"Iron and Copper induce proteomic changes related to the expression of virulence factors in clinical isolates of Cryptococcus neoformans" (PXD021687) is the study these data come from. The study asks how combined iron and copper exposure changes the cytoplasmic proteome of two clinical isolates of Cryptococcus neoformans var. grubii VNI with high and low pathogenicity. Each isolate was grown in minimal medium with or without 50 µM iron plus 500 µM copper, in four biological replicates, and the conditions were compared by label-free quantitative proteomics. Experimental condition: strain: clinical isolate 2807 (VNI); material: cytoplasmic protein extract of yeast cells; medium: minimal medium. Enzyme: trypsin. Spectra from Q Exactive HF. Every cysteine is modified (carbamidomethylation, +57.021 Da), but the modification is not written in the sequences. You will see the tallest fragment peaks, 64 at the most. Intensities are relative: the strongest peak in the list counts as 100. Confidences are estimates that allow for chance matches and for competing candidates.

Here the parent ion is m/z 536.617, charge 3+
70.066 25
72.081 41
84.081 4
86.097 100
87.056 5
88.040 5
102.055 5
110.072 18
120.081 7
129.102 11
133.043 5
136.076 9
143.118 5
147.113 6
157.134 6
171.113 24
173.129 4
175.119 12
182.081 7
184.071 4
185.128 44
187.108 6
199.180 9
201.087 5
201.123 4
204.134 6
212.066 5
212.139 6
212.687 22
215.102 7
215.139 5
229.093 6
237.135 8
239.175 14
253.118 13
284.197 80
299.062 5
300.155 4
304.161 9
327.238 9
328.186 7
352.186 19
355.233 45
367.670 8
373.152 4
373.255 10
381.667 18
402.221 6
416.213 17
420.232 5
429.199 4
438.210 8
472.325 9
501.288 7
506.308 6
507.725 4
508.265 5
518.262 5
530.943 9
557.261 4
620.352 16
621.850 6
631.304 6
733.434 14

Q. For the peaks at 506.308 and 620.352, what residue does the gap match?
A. The difference is 114.044, which corresponds to asparagine (N), residue mass 114.043.

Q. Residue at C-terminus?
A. Arginine, symbol R.

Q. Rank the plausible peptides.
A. NNHTGTHILNFALR (0.99)

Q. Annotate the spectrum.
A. 86.097 (Imm-L/I); 381.667 (b7++); 110.072 (Imm-H); 620.352 (y5); 733.434 (y6); 175.119 (y1); 530.943 (precursor-NH3+++); 438.210 (b8++); 120.081 (Imm-F); 621.850 (y11++); 229.093 (b2); 506.308 (y4); 87.056 (a1); 212.066 (b2-NH3); 373.152 (b7-NH3++)

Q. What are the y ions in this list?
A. y1, y4, y5, y6 and y11.

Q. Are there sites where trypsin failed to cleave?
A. No missed cleavages.